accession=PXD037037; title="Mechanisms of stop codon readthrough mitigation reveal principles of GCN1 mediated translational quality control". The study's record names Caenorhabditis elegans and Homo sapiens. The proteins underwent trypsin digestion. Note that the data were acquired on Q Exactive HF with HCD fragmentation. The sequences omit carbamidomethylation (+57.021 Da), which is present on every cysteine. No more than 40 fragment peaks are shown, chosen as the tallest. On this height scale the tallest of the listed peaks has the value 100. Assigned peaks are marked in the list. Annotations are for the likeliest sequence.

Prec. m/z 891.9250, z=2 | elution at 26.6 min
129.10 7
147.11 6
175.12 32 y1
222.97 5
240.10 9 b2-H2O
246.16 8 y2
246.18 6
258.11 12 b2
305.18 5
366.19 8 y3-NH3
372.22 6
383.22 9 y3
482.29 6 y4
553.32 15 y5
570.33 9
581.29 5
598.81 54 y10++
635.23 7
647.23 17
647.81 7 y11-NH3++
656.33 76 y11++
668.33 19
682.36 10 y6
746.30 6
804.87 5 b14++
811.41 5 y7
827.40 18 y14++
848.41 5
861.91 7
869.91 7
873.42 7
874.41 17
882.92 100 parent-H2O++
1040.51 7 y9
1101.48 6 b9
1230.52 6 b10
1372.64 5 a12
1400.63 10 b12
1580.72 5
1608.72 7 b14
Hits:
* EQVDDRQTEEAVHAR - very strong
Chemical formula: C71H115N25O29
Calculated monoisotopic mass: 1781.8293 Da
Protein: Pyr_redox_2 domain-containing protein (wah-1, Q9U229)
Location: 176-190
Protein's organism: Caenorhabditis elegans
Residues whose order the peaks leave open: V3-D4, Q7-T8